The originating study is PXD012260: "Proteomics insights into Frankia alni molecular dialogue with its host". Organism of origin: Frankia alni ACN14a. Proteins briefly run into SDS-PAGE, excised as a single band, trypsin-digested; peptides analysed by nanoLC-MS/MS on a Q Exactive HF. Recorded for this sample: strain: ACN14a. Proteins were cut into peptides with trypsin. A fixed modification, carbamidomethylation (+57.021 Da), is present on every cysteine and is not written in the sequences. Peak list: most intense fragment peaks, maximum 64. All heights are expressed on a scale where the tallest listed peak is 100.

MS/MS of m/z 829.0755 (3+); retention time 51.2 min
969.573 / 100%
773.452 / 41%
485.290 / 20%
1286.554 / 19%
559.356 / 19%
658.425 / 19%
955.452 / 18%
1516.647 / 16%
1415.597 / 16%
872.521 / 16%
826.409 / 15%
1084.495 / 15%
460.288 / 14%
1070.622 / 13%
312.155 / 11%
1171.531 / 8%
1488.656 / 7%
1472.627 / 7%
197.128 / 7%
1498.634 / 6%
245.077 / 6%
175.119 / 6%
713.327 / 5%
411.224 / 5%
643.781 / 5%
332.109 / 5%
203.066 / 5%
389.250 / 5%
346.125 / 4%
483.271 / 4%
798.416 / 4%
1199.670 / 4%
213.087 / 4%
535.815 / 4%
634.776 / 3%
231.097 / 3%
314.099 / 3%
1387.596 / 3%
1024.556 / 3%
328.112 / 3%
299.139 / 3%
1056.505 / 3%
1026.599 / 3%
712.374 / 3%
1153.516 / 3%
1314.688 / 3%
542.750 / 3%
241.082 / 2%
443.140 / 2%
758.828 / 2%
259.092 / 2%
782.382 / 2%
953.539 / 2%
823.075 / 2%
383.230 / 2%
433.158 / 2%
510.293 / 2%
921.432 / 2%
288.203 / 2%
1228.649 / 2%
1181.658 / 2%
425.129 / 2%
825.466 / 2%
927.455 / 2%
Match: YYRETIEESDETPVDVVATLR
Conf.: 0.99
Modified residues: none; Precursor mass error: +1.1 ppm; Intensity explained: 93%; Bonds covered: 16 of 20; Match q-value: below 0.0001; Taxon: Frankia alni; Observed mass: 2484.205 Da; Residues the ladder does not order: Y1-T5
Annotation: y1 175.12, y2 288.20, y3 389.25, y4 460.29, y5 559.36, y6 658.43, y7 773.45, y8 872.52, y9 969.57, y9²⁺ 485.29, y10 1070.62, y10²⁺ 535.82, y11 1199.67, y12 1314.69, b5 713.33, b6 826.41, b7 955.45, b8 1084.50, b8²⁺ 542.75, b9 1171.53, b10 1286.55, b10²⁺ 643.78, b11 1415.60, b12 1516.65, b12²⁺ 758.83, y11-H2O 1181.66, b9-H2O 1153.52, b10-H2O²⁺ 634.78, b12-H2O 1498.63, a2 299.14, a6 798.42, a7 927.46, a8 1056.51, a11 1387.60, a12 1488.66, precursor-H2O³⁺ 823.08, int(PV) 197.13, int(SD) 203.07, int(ET-H2O) 213.09, int(ET) 231.10, int(EE-H2O) 241.08, int(DE) 245.08, int(EE) 259.09, int(PVD) 312.16, int(ESD-H2O) 314.10, int(EES-H2O) 328.11, int(ESD) 332.11, int(EES) 346.13, int(PVDV) 411.22, int(SDET) 433.16, int(PVDVV) 510.29